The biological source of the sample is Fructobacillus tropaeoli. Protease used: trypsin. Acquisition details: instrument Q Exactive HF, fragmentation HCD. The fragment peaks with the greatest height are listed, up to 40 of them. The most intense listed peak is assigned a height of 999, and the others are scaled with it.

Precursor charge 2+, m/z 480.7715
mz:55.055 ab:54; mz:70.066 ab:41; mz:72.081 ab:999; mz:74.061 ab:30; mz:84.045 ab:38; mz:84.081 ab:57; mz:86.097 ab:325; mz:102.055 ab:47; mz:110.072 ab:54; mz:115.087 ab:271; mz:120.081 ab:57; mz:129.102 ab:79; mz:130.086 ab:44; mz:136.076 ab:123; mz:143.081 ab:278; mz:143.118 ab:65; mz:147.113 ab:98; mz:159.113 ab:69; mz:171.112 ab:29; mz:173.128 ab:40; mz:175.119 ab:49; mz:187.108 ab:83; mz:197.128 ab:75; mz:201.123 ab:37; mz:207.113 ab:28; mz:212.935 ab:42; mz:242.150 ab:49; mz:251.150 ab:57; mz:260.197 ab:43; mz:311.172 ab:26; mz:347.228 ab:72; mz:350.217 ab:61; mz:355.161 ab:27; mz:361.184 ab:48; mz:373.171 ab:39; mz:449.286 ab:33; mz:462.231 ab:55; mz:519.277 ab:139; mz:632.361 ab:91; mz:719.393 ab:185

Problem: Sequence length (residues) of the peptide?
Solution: 10 residues in total.

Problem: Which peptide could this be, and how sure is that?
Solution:
1. AAVSLGDSIK 99%

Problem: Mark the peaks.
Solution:
- y1, 147.113
- y2, 260.197
- y3, 347.228
- y5, 519.277
- y6, 632.361
- y7, 719.393
- b2, 143.081
- b3, 242.150
- y1-H2O, 129.102
- y1-NH3, 130.086
- b4-H2O, 311.172
- a2, 115.087
- int AV-CO, 143.118
- int VS-CO, 159.113
- int AV, 171.112
- int SL-CO, 173.128
- int VS, 187.108
- int SL, 201.123
- int SLGD, 373.171
- V immonium, 72.081
- K-NH3 immonium, 84.081
- L/I immonium, 86.097

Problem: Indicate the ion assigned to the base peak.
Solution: It is V immonium at m/z 72.081: the immonium ion of valine.

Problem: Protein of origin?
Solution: P-type Cu(+) transporter (FTRO_0100060, A0A3F3HHY2), residues 629 to 638.

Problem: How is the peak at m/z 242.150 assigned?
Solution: The annotation at m/z 242.150 is b3, which stands for the first 3 residues (AAV), charge 1+.

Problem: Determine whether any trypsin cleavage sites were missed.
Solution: There are none.